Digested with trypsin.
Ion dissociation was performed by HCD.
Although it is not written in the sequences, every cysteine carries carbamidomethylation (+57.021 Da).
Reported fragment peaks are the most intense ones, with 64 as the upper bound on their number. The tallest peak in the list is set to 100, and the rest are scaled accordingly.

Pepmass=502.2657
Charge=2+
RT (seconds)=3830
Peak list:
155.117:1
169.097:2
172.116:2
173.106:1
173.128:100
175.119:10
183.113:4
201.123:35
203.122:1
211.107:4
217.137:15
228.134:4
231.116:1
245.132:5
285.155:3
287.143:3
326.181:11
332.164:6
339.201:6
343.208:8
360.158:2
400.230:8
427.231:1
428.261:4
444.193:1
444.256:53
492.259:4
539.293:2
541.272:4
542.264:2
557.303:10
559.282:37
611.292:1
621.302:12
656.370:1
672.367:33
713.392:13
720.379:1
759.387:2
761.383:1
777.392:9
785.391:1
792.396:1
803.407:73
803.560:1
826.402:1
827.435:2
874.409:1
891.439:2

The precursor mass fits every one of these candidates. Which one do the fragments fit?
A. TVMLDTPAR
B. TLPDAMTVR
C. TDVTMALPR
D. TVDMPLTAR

A, that is, TVMLDTPAR. Matched b and y ion counts: 8 for A, 1 for B, 1 for C and 3 for D.

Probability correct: 99%
Identified fragments:
169.10 internal-PA
173.13 a2
175.12 y1
183.11 b2-H2O
201.12 b2
203.12 internal-VM-CO
217.14 internal-ML-CO
231.12 internal-VM
245.13 internal-ML
326.18 y3-NH3
332.16 b3
343.21 y3
360.16 internal-MLD
444.26 y4
541.27 y5-H2O
542.26 b5-H2O
559.28 y5
672.37 y6
785.39 y7-H2O
803.41 y7